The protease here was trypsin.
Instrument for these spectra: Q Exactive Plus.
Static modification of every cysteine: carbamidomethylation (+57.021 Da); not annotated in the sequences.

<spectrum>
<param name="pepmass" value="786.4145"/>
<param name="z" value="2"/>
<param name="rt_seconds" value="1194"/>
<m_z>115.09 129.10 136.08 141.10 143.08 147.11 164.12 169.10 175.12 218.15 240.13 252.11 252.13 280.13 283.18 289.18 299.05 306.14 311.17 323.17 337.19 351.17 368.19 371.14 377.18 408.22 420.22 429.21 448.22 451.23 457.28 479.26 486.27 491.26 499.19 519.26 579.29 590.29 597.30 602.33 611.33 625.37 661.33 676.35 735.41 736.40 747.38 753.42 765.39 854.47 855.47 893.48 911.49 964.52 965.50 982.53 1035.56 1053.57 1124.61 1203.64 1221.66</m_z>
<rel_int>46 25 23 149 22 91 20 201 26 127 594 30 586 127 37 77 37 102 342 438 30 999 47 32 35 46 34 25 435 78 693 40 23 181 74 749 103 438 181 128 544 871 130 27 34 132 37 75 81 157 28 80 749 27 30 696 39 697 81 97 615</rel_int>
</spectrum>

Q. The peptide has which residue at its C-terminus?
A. That is lysine (K).

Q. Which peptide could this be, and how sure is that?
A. (-17.03)-QPAAPAAAGTQPAAAAPK (confidence 98%)

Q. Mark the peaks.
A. b4 = 351.17, y7 = 625.37, y10 = 911.49, b6 = 519.26, y12 = 1053.57, y11 = 982.53, y5 = 457.28, y14 = 1221.66, int. PAA = 240.13, a3 = 252.13, y14(2+) = 611.33, b7 = 590.29, a4 = 323.17, b5 = 448.22, int. AAPA = 311.17, int. PA = 169.10, a6 = 491.26, y9 = 854.47, int. PA-CO = 141.10, y8-NH3 = 736.40, b8 = 661.33, y14-H2O(2+) = 602.33, b3 = 280.13, y14-H2O = 1203.64, y1 = 147.11, y13 = 1124.61, y10-H2O = 893.48, y8 = 753.42, int. QPAA = 368.19, int. AA-CO = 115.09, int. PAAPA = 408.22, int. PAAPAA = 479.26, y12-H2O = 1035.56, a5 = 420.22, int. PAAP = 337.19, y11-NH3 = 965.50, y11-H2O = 964.52, y1-H2O = 129.10, int. AA = 143.08

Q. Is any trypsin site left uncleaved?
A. Count: 0.

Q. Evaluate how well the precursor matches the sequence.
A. The m/z calculates to 786.4125, so the error is +2.6 ppm.

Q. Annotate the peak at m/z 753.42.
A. m/z 753.42 is due to y8, that is, the last 8 residues (QPAAAAPK), charge 1+.

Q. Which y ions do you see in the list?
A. y1, y5, y7, y8, y9, y10, y11, y12, y13 and y14.